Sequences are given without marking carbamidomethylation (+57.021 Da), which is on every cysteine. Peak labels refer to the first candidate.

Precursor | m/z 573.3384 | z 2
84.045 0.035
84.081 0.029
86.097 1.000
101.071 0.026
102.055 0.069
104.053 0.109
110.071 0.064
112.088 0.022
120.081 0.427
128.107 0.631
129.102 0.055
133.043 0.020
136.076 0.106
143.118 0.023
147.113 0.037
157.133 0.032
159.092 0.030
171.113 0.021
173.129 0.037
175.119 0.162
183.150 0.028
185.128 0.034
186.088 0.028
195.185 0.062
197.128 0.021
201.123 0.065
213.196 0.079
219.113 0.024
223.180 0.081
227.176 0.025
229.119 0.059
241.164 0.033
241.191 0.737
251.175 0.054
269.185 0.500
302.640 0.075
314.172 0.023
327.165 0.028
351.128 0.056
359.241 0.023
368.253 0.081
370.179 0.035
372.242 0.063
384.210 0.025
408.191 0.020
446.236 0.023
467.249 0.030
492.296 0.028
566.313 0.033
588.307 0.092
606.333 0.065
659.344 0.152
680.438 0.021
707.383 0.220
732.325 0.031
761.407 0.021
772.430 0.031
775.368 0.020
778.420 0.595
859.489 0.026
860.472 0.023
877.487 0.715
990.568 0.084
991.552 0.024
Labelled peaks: 86.097 is imm. L/I; 241.191 is a2; 877.487 is y8; 128.107 is a1; 778.420 is y7; 269.185 is b2; 120.081 is imm. F; 707.383 is y6; 175.119 is y1; 990.568 is y9; 368.253 is b3; 606.333 is y5; 251.175 is b2-H2O; 492.296 is y4; 143.118 is int VA-CO; 112.088 is imm. R-NH3; 171.113 is int VA
Shortlist:
1. [+42.0106]-ILVATNLFGR	firm, 99%
Formula: C53H88N14O14
Calculated monoisotopic mass: 1144.6604 Da
Share of listed intensity explained: 72%
Measured neutral mass: 1144.662 Da

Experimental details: Taxon: Homo sapiens. Recorded for this sample: strain: OVISE; material: cultured cells; genotype: ARID1A mutant with tet-inducible wild-type ARID1A; treatment: vehicle (DMSO); time: 96 h; medium: RPMI 1640 with 10% fetal calf serum. enzyme=trypsin. The technique used to fragment the peptides was HCD.